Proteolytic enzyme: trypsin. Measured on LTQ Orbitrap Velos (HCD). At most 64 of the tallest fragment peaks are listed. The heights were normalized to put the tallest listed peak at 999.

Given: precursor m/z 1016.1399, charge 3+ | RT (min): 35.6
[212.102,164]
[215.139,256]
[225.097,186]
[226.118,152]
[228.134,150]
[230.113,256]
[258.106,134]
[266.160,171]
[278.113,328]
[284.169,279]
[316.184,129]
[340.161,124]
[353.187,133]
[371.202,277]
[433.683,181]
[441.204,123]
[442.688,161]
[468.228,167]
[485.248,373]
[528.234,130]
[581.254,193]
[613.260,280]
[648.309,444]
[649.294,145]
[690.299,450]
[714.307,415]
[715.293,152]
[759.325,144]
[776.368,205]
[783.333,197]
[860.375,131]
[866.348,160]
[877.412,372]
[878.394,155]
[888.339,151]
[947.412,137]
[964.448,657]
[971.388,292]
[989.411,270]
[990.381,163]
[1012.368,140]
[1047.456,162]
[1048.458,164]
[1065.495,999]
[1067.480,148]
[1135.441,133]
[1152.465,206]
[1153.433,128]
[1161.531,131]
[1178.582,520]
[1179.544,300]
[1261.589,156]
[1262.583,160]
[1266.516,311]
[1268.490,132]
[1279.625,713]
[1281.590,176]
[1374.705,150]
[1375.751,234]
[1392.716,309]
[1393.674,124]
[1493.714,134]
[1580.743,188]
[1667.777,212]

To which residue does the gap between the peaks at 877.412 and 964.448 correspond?
The gap equals 87.036 and corresponds to serine (S), which has a residue mass of 87.032.

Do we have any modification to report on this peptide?
Yes - propionamide on C8.

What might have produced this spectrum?
TPQNSADC[Propionamide]TYNLSSTLTLTSTQYNSHK
Estimated probability: 85%
Lower-ranked matches: n/a

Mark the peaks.
internal-TQ-H2O (212.10), internal-TL (215.14), internal-SH (225.10), internal-PQ (226.12), internal-NL (228.13), internal-TQ (230.11), y2-H2O (266.16), internal-YN (278.11), y2 (284.17), internal-TLT (316.18), internal-PQN (340.16), y3-H2O (353.19), y3 (371.20), b4 (441.20), y4-NH3 (468.23), y4 (485.25), b5 (528.23), internal-PQNSAD (613.26), y5 (648.31), b7 (714.31), y6 (776.37), y7-NH3 (860.38), y7 (877.41), b8 (888.34), y8-NH3 (947.41), y8 (964.45), b9-H2O (971.39), b9 (989.41), y9-NH3 (1048.46), y9 (1065.50), b10-NH3 (1135.44), b10 (1152.47), y10-NH3 (1161.53), y10 (1178.58), y11-NH3 (1262.58), b11 (1266.52), y11 (1279.63), y12-H2O (1374.71), y12 (1392.72)

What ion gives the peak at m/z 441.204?
m/z: 441.204 | Ion: b4 | Description: the first 4 residues (TPQN), charge 1+

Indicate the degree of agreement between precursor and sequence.
The calculated value is m/z 1016.1401, and the resulting error is -0.2 ppm.

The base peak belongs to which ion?
m/z 1065.495: y9, the last 9 residues (TSTQYNSHK), charge 1+.

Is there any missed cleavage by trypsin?
The peptide contains none.